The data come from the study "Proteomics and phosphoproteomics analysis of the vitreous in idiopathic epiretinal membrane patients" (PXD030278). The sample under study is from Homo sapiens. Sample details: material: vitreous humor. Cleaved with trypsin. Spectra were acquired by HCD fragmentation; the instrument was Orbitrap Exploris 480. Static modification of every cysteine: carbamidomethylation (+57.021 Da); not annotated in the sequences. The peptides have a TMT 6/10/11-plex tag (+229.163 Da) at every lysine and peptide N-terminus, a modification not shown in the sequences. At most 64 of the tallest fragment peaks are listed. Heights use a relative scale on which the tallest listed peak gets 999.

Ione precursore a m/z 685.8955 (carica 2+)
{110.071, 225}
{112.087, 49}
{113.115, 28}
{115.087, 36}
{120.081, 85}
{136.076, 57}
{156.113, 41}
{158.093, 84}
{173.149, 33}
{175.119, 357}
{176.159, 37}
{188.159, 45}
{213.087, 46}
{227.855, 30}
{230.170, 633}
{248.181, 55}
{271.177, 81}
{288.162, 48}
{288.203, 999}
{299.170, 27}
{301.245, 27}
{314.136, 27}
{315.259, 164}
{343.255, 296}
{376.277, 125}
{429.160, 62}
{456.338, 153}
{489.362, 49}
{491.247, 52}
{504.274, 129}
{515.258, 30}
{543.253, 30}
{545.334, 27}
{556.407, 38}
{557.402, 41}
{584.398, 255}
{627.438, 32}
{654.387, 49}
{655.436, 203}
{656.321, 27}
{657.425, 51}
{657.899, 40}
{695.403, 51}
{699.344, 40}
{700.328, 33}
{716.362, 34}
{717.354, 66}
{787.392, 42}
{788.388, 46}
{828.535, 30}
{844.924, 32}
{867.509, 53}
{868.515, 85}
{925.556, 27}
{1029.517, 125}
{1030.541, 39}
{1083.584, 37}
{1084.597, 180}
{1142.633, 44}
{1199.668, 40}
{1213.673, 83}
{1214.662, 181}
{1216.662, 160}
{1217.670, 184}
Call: LLQAPDTDLR
Chance of being right: 0.99
Next best: -
Elemental formula: C57[13C]4H104N15[15N]O19
Error: -0.3 ppm
Explained intensity: 58%
Bond coverage: 7 of 9
Observed mass: 1369.776 Da
Stretches of unproven order: P5-D6, T7-D8
Fragment matches:
mz,ion
288.203,y2
230.170,cleaved tag
175.119,y1
343.255,b1
584.398,b3
655.436,b4
315.259,a1
456.338,b2
504.274,y4
158.093,y1-17
271.177,y2-17
429.160,int(PDTD)
867.509,b6
112.087,Imm-R-17
213.087,int(PD)
787.392,y7
556.407,a3
1083.584,b8
716.362,y6
627.438,a4
314.136,int(PDT)